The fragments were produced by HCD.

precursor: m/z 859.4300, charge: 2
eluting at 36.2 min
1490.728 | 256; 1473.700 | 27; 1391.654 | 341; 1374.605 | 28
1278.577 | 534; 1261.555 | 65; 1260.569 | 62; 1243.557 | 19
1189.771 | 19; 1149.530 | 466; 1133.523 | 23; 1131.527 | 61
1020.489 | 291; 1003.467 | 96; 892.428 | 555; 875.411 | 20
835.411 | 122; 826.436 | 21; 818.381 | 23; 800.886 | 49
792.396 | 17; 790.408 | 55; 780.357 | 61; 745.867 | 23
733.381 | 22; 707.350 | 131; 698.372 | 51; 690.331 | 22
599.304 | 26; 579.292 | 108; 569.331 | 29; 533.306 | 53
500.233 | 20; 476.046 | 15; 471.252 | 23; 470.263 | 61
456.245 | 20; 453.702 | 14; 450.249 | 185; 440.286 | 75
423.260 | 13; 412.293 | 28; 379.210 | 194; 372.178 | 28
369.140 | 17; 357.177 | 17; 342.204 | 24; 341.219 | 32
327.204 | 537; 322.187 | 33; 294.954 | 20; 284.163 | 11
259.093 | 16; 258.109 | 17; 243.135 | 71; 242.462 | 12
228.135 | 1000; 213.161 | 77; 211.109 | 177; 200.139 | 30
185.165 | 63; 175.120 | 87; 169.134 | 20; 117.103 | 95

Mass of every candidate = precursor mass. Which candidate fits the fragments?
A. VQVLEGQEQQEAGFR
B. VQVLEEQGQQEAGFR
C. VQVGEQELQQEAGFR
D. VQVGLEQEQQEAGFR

B fits best. Matched b and y ions per candidate: 16 for A, 20 for B, 12 for C and 12 for D.

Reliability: 0.99
Fragment annotation: [(228.14, "b2"), (892.43, "y8"), (327.20, "b3"), (1278.58, "y11"), (1149.53, "y10"), (1391.65, "y12"), (1020.49, "y9"), (1490.73, "y13"), (379.21, "y3"), (450.25, "y4"), (211.11, "b2-NH3"), (707.35, "y6"), (835.41, "y7"), (579.29, "y5"), (1003.47, "y9-NH3"), (175.12, "y1"), (213.16, "int VL"), (440.29, "b4"), (243.14, "int LE"), (1261.56, "y11-NH3"), (185.17, "int VL-CO"), (1260.57, "y11-H2O"), (470.26, "int QVLE"), (1131.53, "y10-H2O"), (698.37, "b6"), (800.89, "y14-H2O++"), (322.19, "y2"), (341.22, "int QVL"), (200.14, "a2"), (569.33, "b5"), (372.18, "int LEE"), (412.29, "a4"), (1473.70, "y13-NH3"), (342.20, "int VLE"), (818.38, "y7-NH3"), (745.87, "y13++"), (690.33, "y6-NH3"), (826.44, "b7"), (875.41, "y8-NH3"), (500.23, "int LEEQ"), (258.11, "int EQ"), (259.09, "int EE"), (423.26, "b4-NH3")]